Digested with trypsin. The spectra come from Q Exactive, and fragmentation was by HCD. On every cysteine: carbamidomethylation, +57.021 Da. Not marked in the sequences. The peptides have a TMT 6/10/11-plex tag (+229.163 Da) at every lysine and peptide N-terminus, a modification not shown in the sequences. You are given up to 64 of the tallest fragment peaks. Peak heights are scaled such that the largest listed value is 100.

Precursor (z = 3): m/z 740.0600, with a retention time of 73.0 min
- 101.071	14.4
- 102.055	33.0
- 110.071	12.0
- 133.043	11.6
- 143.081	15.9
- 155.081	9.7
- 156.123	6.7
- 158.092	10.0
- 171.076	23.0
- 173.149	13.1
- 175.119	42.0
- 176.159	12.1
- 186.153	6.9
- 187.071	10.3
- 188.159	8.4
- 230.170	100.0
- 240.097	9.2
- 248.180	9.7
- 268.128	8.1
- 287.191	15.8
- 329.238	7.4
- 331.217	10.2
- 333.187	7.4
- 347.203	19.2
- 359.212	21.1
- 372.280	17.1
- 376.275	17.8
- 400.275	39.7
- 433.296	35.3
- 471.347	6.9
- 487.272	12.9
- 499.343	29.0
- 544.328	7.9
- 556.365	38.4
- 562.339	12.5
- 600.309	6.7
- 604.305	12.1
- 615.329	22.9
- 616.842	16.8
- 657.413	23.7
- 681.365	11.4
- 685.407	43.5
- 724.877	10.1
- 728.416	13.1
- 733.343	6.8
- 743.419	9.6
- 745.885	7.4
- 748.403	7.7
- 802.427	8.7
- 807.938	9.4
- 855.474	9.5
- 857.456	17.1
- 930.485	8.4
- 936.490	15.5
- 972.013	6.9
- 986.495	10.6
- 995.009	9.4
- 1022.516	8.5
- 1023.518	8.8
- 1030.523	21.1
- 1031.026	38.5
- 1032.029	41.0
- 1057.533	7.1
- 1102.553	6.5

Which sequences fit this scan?
- EQQLEEAAKEQEATR | 99%

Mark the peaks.
immonium Q = 101.071 | immonium E = 102.055 | y1-NH3 = 158.092 | y1 = 175.119 | whole tag = 230.170 | a1 = 331.217 | y3 = 347.203 | b1 = 359.212 | b2 = 487.272 | y5 = 604.305 | b3 = 615.329 | y9(2+) = 616.842 | y10(2+) = 681.365 | b4 = 728.416 | y6 = 733.343 | b9(2+) = 743.419 | y11(2+) = 745.885 | y12(2+) = 802.427 | b10(2+) = 807.938 | b5 = 857.456 | y14(2+) = 930.485 | b12(2+) = 936.490 | b13(2+) = 972.013 | b6 = 986.495 | b7 = 1057.533